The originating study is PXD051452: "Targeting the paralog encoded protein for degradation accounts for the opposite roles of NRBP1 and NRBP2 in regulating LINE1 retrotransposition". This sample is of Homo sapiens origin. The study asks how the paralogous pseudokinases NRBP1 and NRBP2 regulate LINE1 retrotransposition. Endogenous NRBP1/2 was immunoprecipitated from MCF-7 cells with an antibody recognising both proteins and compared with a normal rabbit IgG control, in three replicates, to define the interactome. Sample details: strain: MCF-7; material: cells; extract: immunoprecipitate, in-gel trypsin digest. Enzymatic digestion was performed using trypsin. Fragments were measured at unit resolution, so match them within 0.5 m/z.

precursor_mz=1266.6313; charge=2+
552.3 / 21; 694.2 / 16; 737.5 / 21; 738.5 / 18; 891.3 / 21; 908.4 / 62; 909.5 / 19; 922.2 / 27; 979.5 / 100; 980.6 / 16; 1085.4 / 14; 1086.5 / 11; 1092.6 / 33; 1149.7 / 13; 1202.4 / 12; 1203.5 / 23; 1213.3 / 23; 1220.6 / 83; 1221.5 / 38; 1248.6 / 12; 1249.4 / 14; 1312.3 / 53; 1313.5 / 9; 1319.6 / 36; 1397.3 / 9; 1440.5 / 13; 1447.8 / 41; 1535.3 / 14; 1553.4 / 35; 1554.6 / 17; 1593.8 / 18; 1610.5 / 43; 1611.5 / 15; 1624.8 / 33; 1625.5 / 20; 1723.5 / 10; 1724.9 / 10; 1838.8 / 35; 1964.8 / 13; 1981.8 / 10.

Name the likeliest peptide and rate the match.
#1 YAM(+15.99)QALDIYQVQIAGNGQTYIR, 99%

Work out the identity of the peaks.
979.5 y9+
1220.6 y11+
908.4 y8+
1312.3 b11+
1610.5 y14+
1447.8 y13+
1221.5 y11+ isotope
1319.6 y12+
1838.8 y16+
1553.4 b13+
1092.6 y10+
1624.8 b14+
922.2 b8+
1203.5 y11-NH3+
1213.3 b10+
891.3 y8-NH3+
552.3 y4+
737.5 y6+
909.5 y8+ isotope
1593.8 y14-NH3+
1554.6 b13+ isotope
980.6 y9+ isotope
694.2 b6+
1611.5 y14+ isotope
1085.4 b9+
1149.7 y20++
1440.5 b12+
1202.4 y11-H2O+
1086.5 b9+ isotope
1723.5 y15+

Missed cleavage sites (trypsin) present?
No missed sites.